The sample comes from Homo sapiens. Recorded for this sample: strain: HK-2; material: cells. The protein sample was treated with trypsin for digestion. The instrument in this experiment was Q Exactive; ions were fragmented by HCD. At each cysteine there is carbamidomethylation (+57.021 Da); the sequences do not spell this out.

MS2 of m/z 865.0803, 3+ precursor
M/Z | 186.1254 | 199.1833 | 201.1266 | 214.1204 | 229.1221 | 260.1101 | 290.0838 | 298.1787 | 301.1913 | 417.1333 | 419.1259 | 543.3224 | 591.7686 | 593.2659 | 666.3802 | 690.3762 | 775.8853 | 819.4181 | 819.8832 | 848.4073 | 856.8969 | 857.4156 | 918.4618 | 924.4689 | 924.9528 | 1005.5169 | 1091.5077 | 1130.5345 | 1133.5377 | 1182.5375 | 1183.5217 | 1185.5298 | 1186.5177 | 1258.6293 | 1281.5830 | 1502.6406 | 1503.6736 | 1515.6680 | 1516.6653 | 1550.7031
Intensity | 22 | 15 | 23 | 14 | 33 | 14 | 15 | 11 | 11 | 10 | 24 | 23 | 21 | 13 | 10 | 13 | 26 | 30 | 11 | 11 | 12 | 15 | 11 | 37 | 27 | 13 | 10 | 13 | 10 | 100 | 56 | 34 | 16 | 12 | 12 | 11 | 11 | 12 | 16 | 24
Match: EVVCEEPLSPATVPGMHTEDNPGK
Confidence: 90%
Close rivals: none found
Modifications: only the fixed ones
Monoisotopic mass: 2592.1836 Da
Mass error: +13.7 ppm
Intensity explained: 46%
Cleavages seen: 7 of 23
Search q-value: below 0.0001
Order taken from the database: E1-V2, C4-E6, P7-S9, P10-T12, P14-N21, P22-K24
Assigned peaks: y3 (301.1913); y11 (1182.5375); y11++ (591.7686); y12 (1281.5830); y15 (1550.7031); y15++ (775.8853); y18++ (924.4689); y21++ (1133.5377); b2 (229.1221); y2-H2O (186.1254); b22-H2O++ (1186.5177); a2 (201.1266); int. PLS (298.1787); int. CEE (419.1259)